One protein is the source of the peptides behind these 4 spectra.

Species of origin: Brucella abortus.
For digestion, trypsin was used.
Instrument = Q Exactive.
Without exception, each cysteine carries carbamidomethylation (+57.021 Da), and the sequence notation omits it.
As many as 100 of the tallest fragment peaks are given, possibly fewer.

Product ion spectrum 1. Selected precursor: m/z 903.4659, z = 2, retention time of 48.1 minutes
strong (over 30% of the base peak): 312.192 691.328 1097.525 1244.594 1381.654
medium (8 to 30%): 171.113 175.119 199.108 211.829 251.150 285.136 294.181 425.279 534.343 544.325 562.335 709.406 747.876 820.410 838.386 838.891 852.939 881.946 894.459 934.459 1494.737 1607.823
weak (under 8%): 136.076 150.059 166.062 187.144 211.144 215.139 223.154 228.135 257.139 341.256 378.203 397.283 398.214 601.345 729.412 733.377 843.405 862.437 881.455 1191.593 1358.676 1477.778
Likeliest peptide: TPIIHFYNSTSELQR
Confidence in the match: almost certain, 99%
Peak identities: y10 at 1244.59; y11 at 1381.65; y9 at 1097.53; b3 at 312.19; y11(2+) at 691.33; y8 at 934.46; y12 at 1494.74; prec-H2O(2+) at 894.46; b4 at 425.28; internal-HF at 285.14; y7 at 820.41; b3-H2O at 294.18; b2 at 199.11; b5 at 562.34; b5-H2O at 544.33; y1 at 175.12; y12(2+) at 747.88; b6 at 709.41; y13 at 1607.82; internal-IH at 251.15; y14(2+) at 852.94; a2 at 171.11; a5 at 534.34; internal-PI at 211.14; internal-HF-CO at 257.14; a4 at 397.28; Y immonium at 136.08; internal-IH-CO at 223.15

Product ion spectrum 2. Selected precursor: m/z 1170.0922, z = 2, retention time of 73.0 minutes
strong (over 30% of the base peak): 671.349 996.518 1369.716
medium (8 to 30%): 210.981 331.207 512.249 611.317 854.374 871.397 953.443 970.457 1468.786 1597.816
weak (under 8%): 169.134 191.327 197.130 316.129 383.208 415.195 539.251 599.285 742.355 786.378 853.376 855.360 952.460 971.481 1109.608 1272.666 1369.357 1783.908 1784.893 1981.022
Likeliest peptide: SANSPVWEVPYLPIDPQDVGR
Confidence in the match: almost certain, 99%
Peak identities: y6 at 671.35; y12 at 1369.72; y9 at 996.52; y3 at 331.21; y13 at 1468.79; b9 at 970.46; y14 at 1597.82; internal-PVWE at 512.25; b8-NH3 at 854.37; b8 at 871.40; b9-NH3 at 953.44; internal-PVWEV at 611.32; y15 at 1783.91; internal-PVW at 383.21; y10 at 1109.61; internal-WE at 316.13; y7 at 786.38; b6-NH3 at 539.25; b7 at 742.36; internal-PV at 197.13; internal-PV-CO at 169.13; b9-H2O at 952.46; y11 at 1272.67

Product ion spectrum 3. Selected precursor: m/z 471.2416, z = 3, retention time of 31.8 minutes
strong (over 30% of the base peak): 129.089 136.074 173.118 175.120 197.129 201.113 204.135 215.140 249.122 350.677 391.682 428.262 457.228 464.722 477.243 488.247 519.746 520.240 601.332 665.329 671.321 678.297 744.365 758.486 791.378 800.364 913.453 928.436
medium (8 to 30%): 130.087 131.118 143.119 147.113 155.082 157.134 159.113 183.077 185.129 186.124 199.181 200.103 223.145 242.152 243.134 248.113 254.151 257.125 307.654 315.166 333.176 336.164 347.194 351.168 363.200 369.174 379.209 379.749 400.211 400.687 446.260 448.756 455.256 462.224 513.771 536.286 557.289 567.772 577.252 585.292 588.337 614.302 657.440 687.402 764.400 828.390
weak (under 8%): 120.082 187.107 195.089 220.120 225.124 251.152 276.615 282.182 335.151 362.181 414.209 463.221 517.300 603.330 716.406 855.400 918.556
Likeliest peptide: EIIQHITDEEGK
Confidence in the match: almost certain, 99%
Peak identities: y6 at 678.30; a2 at 215.14; y2 at 204.14; y8(2+) at 464.72; y9-NH3(2+) at 520.24; y7 at 791.38; y8 at 928.44; y9-H2O(2+) at 519.75; internal-IQH at 379.21; y1-NH3 at 130.09; y1 at 147.11; y5 at 577.25; b2 at 243.13; y4 at 462.22; y3-H2O at 315.17; y10(2+) at 585.29; y2-H2O at 186.12; y3 at 333.18; b6-H2O at 716.41; b2-H2O at 225.12; y2-NH3 at 187.11; b5-H2O at 603.33

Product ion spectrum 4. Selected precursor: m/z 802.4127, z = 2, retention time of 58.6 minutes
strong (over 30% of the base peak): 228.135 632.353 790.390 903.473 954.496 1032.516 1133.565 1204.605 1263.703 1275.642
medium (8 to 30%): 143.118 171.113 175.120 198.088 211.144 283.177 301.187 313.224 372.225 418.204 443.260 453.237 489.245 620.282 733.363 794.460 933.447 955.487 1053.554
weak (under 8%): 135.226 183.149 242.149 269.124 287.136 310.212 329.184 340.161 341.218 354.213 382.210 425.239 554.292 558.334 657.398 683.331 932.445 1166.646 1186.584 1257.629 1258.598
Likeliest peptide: GTGIAATELGLMAGADR
Confidence in the match: almost certain, 99%
Peak identities: y11 at 1133.57; y13 at 1275.64; y8 at 790.39; y12 at 1204.61; y9 at 903.47; y10 at 1032.52; y6 at 620.28; a4 at 301.19; y5 at 489.25; y1 at 175.12; y7 at 733.36; b3-H2O at 198.09; y4 at 418.20; b5-H2O at 382.21; y13-H2O at 1257.63; y12-H2O at 1186.58; y13-NH3 at 1258.60; b8-H2O at 683.33; b4 at 329.18; internal-GIA at 242.15; b7-H2O at 554.29
Likely co-fragmented peptide: VAGLPLVCHVVNAVR [z=2] - b2 at 171.11; b3 at 228.14; b4 at 341.22; y5 at 558.33; y7 at 794.46; y8 at 954.50; y10 at 1166.65; y11 at 1263.70

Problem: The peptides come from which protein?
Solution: 2-isopropylmalate synthase (leuA, Q57BV2).

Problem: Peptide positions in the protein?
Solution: TPIIHFYNSTSELQR (141-155), GTGIAATELGLMAGADR (268-284), SANSPVWEVPYLPIDPQDVGR (369-389), EIIQHITDEEGK (428-439).

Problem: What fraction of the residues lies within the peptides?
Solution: Sequence coverage: 65/575 residues, 11%.